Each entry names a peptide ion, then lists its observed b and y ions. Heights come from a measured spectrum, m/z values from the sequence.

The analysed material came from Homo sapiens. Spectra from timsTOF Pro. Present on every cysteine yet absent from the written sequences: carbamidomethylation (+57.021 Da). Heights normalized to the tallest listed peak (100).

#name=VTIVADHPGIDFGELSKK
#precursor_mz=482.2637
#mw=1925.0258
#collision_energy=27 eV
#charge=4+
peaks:
201.123=36 <b2>
362.240=100 <y3>
462.245=18 <y8++>
475.324=47 <y4>
604.366=56 <y5>
661.388=64 <y6>
757.386=48 <y14++>
806.920=8 <y15++>
808.456=98 <y7>
1190.642=44 <y11>

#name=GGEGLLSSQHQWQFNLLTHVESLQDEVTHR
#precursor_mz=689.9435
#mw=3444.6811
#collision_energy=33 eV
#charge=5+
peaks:
413.226=59 <y3>
414.198=37 <b5>
442.715=100 <y7++>
512.294=23 <y4>
542.773=72 <y9++>
641.337=56 <y5>
756.363=30 <y6>
884.422=45 <y7>
888.966=82 <y15++>
1084.538=50 <y9>

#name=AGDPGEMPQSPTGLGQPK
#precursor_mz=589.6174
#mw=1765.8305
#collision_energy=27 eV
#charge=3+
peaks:
244.166=17 <y2>
341.146=30 <b4>
398.167=11 <b5>
399.229=100 <y8++>
429.246=34 <y4>
527.210=25 <b6>
555.301=56 <y11++>
599.351=15 <y6>
620.821=26 <y12++>
658.250=59 <b7>
700.399=25 <y7>
755.303=42 <b8>
762.380=20 <y15++>
797.452=19 <y8>
883.361=13 <b9>
884.484=25 <y9>
970.393=16 <b10>
1012.542=20 <y10>
1109.595=19 <y11>
1168.494=11 <b12>

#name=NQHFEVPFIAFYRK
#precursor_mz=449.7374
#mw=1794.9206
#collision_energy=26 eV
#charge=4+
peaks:
466.277=53 <y3>
527.236=96 <b4>
613.346=65 <y4>
656.279=76 <b5>
684.383=89 <y5>
755.347=58 <b6>
797.467=100 <y6>
944.535=46 <y7>

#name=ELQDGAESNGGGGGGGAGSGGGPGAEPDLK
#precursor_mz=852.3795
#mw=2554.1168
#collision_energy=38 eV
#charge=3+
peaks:
472.277=30 <y4>
486.219=63 <b4>
571.278=68 <y13++>
601.319=55 <y5>
672.356=64 <y6>
729.378=70 <y7>
826.430=31 <y8>
830.353=25 <b8>
940.473=100 <y10>
997.495=72 <y11>